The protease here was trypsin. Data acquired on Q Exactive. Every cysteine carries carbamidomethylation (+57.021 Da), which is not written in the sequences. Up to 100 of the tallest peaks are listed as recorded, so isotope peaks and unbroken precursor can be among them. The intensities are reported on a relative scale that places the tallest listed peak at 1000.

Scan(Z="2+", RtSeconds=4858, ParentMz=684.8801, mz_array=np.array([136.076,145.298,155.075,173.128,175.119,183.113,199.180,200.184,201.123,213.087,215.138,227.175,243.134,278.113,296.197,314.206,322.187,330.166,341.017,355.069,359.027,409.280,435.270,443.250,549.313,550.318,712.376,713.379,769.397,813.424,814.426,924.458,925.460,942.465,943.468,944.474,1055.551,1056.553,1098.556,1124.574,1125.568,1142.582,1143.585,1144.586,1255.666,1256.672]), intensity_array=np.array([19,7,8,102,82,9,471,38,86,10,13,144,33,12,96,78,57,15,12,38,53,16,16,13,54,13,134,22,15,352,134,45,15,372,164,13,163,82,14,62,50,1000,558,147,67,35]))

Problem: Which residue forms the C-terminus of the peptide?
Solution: R (arginine).

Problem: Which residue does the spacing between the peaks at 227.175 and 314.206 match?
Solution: The residue mass of serine (S) is 87.032, which matches the gap of 87.031.

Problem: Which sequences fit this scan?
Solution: IISLETYNLFR - near certain

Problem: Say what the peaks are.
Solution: 136.08 = Imm-Y, 173.13 = internal IS-CO, 175.12 = y1, 183.11 = internal IS-H2O, 199.18 = a2, 200.18 = a2 isotope, 201.12 = internal IS, 215.14 = internal LE-CO, 227.18 = b2, 243.13 = internal LE, 278.11 = internal YN, 296.20 = b3-H2O, 314.21 = b3, 322.19 = y2, 330.17 = internal SLE, 409.28 = b4-H2O, 435.27 = y3, 443.25 = internal ISLE, 549.31 = y4, 550.32 = y4 isotope, 712.38 = y5, 713.38 = y5 isotope, 813.42 = y6, 814.43 = y6 isotope, 924.46 = y7-H2O, 925.46 = y7-H2O isotope, 942.47 = y7, 943.47 = y7 isotope, 944.47 = y7 2nd isotope, 1055.55 = y8, 1056.55 = y8 isotope, 1124.57 = y9-H2O, 1142.58 = y9, 1143.59 = y9 isotope, 1144.59 = y9 2nd isotope, 1255.67 = y10, 1256.67 = y10 isotope

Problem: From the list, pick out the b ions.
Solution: b2 and b3.

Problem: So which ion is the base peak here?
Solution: At m/z 1142.582: y9, corresponding to the last 9 residues (SLETYNLFR), charge 1+.